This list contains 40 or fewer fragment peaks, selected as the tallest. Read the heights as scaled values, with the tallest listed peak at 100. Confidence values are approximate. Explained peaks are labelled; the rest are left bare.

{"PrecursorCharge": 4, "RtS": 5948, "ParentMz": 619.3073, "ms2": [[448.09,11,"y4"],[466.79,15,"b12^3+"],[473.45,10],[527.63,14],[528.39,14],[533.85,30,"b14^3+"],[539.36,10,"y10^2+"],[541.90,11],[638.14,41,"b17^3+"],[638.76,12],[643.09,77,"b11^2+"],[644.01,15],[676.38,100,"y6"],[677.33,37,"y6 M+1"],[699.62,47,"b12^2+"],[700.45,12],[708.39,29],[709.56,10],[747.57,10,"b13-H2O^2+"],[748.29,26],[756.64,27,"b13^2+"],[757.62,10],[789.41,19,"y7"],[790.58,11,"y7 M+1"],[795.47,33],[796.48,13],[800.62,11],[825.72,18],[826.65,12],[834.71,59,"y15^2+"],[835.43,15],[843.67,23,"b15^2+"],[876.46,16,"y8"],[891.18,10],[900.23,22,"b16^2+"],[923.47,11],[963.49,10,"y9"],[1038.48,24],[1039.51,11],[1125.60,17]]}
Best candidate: SKPLHDESIYNLNSSLLDEDGK
Posterior probability: 0.99
Modifications: none
Calculated mass: 2473.1973 Da
Backbone bonds with an ion: 9 of 21
Measured neutral mass: 2473.200 Da

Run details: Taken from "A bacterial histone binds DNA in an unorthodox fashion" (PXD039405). Conditions of this sample: organism: Bdellovibrio bacteriovorus; material: cells; extract: sucrose gradient top fraction (soluble cytosolic proteins); method: LTQ Orbitrap Velos, CID, 120 min stepped gradient. The digesting enzyme was trypsin. Fragmentation = CID. MS2 resolution: low (0.5 m/z tolerance).